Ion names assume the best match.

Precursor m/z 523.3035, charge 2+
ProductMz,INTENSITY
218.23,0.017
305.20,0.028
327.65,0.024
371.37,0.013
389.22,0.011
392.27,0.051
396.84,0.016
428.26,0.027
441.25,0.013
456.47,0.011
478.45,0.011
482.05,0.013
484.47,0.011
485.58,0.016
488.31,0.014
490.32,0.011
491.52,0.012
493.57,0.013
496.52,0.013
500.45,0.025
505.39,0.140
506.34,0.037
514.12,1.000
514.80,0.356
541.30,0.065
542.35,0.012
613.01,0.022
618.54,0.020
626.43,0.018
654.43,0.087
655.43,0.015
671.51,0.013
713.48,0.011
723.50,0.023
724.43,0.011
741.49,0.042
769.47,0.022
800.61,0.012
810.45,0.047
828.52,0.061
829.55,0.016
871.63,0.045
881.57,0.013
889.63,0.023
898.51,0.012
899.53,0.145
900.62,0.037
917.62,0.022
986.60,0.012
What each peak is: 305.20 = y3 | 392.27 = y4 | 505.39 = y5 | 889.63 = y9 | 428.26 = b4 | 541.30 = b5 | 654.43 = b6 | 741.49 = b7 | 828.52 = b8 | 899.53 = b9 | 723.50 = b7-H2O | 810.45 = b8-H2O | 514.12 = precursor-H2O(2+) | 506.34 = y5 iso1 | 542.35 = b5 iso1 | 655.43 = b6 iso1 | 829.55 = b8 iso1 | 900.62 = b9 iso1
Peptide call: RAAELLSSAK (almost certain)
Mods: none
Calculated mass: 1044.5928 Da
Bonds covered: 7 of 9
Measured neutral mass: 1044.592 Da
Order not shown by the fragments: A2-E4

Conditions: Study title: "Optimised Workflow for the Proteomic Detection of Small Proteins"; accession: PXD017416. The sample was taken from Bacillus subtilis subsp. subtilis str. 168. The sample: strain: 168 trp+; material: cells; extract: trypsin digest; method: LTQ Orbitrap Elite, CID. The enzyme used for digestion was trypsin. Ion dissociation was performed by CID. The fragment scans are low resolution (about ±0.5 m/z).